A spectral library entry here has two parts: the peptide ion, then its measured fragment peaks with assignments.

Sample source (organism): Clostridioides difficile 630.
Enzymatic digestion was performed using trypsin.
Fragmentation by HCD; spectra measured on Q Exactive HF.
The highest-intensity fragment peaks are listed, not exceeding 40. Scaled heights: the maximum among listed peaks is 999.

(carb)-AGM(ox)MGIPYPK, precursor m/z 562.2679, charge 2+
115.051 (79) [b_1]
120.081 (124)
124.040 (164)
129.102 (196) [y_1-H2O]
130.087 (57) [y_1-NH3]
136.076 (160) [immonium Y]
147.113 (157) [y_1]
172.072 (176) [b_2]
187.108 (311)
188.038 (68)
199.181 (249)
203.085 (33)
205.064 (112) [GM(ox) internal]
215.103 (89)
226.154 (160) [y_2-H2O]
227.113 (67)
227.176 (64)
233.128 (99) [PY-CO internal]
241.155 (67)
244.166 (999) [y_2]
261.125 (65) [PY internal]
276.101 (141)
302.082 (83)
305.995 (66)
319.108 (236) [b_3]
407.230 (85) [y_3]
504.282 (594) [y_4]
507.172 (93) [b_5]
520.242 (35)
617.371 (37) [y_5]
634.325 (70)
636.307 (57)
674.387 (261) [y_6]
797.387 (118)
805.428 (316) [y_7]
833.412 (90)
856.455 (116)
897.411 (99)
910.470 (99)
1009.494 (33) [y_9]
Estimated probability: 0.90

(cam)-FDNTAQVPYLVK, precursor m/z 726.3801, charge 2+
120.081 (73) [immonium F]
129.103 (53) [y_1-H2O]
130.087 (60) [y_1-NH3]
132.081 (174)
147.113 (96) [y_1]
177.102 (999) [a_1]
216.098 (62) [NT internal]
232.109 (60)
233.129 (48) [PY-CO internal]
244.166 (21)
246.182 (87) [y_2]
248.139 (72)
261.124 (106) [PY internal]
275.103 (35)
292.130 (84) [a_2]
320.125 (182) [b_2]
359.266 (58) [y_3]
374.208 (160) [PYL internal]
389.149 (39)
434.166 (84) [b_3]
445.282 (46)
472.185 (32)
473.278 (98) [VPYL internal]
517.205 (97) [b_4-H2O]
535.213 (67) [b_4]
588.243 (51) [b_5-H2O]
606.258 (32) [b_5]
619.383 (560) [y_5]
717.292 (36) [b_6-NH3]
718.449 (127) [y_6]
734.311 (38) [b_6]
829.487 (67) [y_7-NH3]
846.510 (72) [y_7]
917.546 (125) [y_8]
1018.597 (56) [y_9]
1019.585 (20)
1115.616 (21) [y_10-NH3]
1132.632 (70) [y_10]
1230.633 (20) [y_11-NH3]
1247.664 (54) [y_11]
Estimated probability: 0.85